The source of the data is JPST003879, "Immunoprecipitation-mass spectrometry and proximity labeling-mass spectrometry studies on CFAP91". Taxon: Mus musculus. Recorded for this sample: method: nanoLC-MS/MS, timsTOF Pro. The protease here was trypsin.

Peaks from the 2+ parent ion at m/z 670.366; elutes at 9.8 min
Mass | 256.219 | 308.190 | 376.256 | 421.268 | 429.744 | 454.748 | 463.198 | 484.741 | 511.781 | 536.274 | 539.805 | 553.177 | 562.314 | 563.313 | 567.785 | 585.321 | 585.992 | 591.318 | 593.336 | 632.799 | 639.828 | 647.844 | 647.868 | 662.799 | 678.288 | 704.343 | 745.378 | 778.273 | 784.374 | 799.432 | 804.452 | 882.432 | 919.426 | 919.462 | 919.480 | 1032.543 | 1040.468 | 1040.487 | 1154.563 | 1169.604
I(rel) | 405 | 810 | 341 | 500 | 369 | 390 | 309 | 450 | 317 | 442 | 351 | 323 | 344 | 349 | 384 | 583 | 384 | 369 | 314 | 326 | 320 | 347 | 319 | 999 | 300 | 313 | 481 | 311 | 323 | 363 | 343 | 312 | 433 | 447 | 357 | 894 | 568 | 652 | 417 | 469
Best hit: (+57.02)-LHIDQIDSTLK - 85%
Mods: carbamidomethylation on the N-terminus; Molecular formula: C58H98N16O20; Calculated mass: 1338.7143 Da; Intensity explained: 20%; Bond coverage: 5 of 10; Observed mass: 1338.717 Da; Stretches of unproven order: Q5-I6, D7-K11
Peak assignments: {"y9+": 1032.543, "y10++": 585.321, "y10+": 1169.604, "b4+": 536.274, "y8+": 919.480, "y5+": 563.313, "y7+": 804.452}